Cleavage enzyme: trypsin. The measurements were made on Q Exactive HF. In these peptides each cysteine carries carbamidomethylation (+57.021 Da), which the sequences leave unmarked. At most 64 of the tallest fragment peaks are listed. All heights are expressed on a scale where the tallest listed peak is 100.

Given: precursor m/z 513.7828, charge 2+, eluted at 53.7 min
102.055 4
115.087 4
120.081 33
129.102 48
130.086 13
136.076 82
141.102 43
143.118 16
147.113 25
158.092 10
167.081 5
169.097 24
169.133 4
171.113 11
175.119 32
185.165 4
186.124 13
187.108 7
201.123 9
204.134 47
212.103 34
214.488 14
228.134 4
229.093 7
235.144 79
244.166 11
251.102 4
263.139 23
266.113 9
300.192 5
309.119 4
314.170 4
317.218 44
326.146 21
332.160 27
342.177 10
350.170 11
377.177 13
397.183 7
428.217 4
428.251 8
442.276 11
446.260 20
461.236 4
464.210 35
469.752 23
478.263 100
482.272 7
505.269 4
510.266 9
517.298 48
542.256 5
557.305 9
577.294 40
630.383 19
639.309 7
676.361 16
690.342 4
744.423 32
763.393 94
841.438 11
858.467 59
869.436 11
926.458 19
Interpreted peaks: 147.113 is y1 +K | 204.134 is y2 +G | 317.218 is y3 +L | 446.260 is y4 +E | 517.298 is y5 +A | 630.383 is y6 +L | 744.423 is y7 +N | 858.467 is y8 +N | 478.263 is y9^2 +P | 169.097 is b2 +AP | 397.183 is b4 +NN | 510.266 is b5 +L | 129.102 is y1-H2O | 130.086 is y1-NH3 | 186.124 is y2-H2O | 187.108 is y2-NH3 | 300.192 is y3-NH3 | 428.251 is y4-H2O | 841.438 is y8-NH3 | 469.752 is y9-NH3^2 | 266.113 is b3-NH3 | 141.102 is a2 | 482.272 is a5 | 505.269 is precursor-NH3^2 | 143.118 is int(LG-CO) | 171.113 is int(LG) | 212.103 is int(PN) | 228.134 is int(NL) | 229.093 is int(NN) | 314.170 is int(LAE) | 326.146 is int(PNN) | 342.177 is int(NNL) | 428.217 is int(NLAE) | 639.309 is int(PNNLAE) | 102.055 is E immonium
Suggested sequence: APNNLAELGK
ID confidence: 99%
Calculated mass: 1025.5506 Da
Error: +0.5 ppm
Share of listed intensity explained: 55%
Bond coverage: 9 of 9
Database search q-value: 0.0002